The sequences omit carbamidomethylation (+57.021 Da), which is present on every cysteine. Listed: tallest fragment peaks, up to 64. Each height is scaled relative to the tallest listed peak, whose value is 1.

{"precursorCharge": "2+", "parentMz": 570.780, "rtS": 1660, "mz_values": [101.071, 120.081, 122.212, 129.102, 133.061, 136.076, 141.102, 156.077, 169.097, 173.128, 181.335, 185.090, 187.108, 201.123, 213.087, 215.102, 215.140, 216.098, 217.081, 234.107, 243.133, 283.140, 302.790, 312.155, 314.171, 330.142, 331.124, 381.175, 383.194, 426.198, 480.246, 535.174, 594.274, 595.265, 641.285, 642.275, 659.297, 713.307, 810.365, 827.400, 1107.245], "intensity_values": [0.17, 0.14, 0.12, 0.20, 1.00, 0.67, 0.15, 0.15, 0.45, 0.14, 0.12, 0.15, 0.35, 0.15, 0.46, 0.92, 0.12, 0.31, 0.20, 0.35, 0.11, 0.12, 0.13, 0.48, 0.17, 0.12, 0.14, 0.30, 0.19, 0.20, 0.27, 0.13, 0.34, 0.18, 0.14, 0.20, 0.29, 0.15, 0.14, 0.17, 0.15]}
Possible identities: {"VDVPAPDVNTN": "99%"}
Modifications: none | Formula: C48H77N13O19 | Bonds covered: 5 of 10 | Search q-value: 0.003 | Precursor neutral mass: 1139.545 Da | Order taken from the database: V1-D2, P4-A5, P6-N9
Marked peaks: 133.061 y1 | 234.107 y2 | 659.297 y6 | 827.400 y8 | 215.102 b2 | 314.171 b3 | 216.098 y2-H2O | 217.081 y2-NH3 | 330.142 y3-H2O | 331.124 y3-NH3 | 641.285 y6-H2O | 642.275 y6-NH3 | 713.307 y7-NH3 | 810.365 y8-NH3 | 187.108 a2 | 141.102 int. PA-CO | 169.097 int. PA | 185.090 int. PD-CO | 213.087 int. PD | 312.155 int. DVP | 381.175 int. PAPD | 383.194 int. DVPA | 426.198 int. PDVN | 480.246 int. PAPDV

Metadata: Cleaved with trypsin. Instrument used: Q Exactive HF. Fragmentation used: HCD.